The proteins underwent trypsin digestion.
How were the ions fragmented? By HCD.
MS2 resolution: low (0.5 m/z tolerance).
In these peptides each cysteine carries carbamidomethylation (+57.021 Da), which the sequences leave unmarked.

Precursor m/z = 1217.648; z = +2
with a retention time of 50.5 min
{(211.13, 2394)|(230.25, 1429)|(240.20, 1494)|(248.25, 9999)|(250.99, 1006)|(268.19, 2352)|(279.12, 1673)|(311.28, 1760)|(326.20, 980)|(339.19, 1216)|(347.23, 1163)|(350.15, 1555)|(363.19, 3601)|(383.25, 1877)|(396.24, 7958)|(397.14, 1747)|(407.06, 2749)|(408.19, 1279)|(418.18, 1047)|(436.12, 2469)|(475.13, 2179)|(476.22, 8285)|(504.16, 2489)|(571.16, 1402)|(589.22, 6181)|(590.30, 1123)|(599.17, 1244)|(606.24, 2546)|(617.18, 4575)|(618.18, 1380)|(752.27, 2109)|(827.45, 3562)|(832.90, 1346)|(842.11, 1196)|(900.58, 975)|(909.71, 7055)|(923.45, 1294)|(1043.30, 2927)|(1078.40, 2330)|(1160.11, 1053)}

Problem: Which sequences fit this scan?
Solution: DYAGPIPIGKPISNSTAYILDTK
How sure: very high, 99%

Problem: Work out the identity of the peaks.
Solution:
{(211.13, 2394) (?)|(230.25, 1429) (?)|(240.20, 1494) (?)|(248.25, 9999) (y2+)|(250.99, 1006) (a2+)|(268.19, 2352) (?)|(279.12, 1673) (b2+)|(311.28, 1760) (?)|(326.20, 980) (?)|(339.19, 1216) (?)|(347.23, 1163) (?)|(350.15, 1555) (b3+)|(363.19, 3601) (y3+)|(383.25, 1877) (?)|(396.24, 7958) (?)|(397.14, 1747) (?)|(407.06, 2749) (b4+)|(408.19, 1279) (?)|(418.18, 1047) (?)|(436.12, 2469) (?)|(475.13, 2179) (?)|(476.22, 8285) (y4+)|(504.16, 2489) (b5+)|(571.16, 1402) (?)|(589.22, 6181) (y5+)|(590.30, 1123) (y5+ M+1)|(599.17, 1244) (b6-H2O+)|(606.24, 2546) (?)|(617.18, 4575) (b6+)|(618.18, 1380) (b6+ M+1)|(752.27, 2109) (y6+)|(827.45, 3562) (b8+)|(832.90, 1346) (?)|(842.11, 1196) (b17++)|(900.58, 975) (?)|(909.71, 7055) (y17++)|(923.45, 1294) (b18++)|(1043.30, 2927) (y20++)|(1078.40, 2330) (?)|(1160.11, 1053) (y22++)}

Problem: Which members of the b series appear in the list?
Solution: b2, b3, b4, b5, b6, b8, b17 and b18.

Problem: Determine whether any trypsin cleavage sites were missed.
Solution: Zero missed sites.

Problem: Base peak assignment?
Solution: m/z 248.25 is labelled y2+, which refers to the last 2 residues (TK), charge 1+.

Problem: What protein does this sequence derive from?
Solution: Plipastatin synthase subunit E (ppsE, O31827), residues 779 to 801.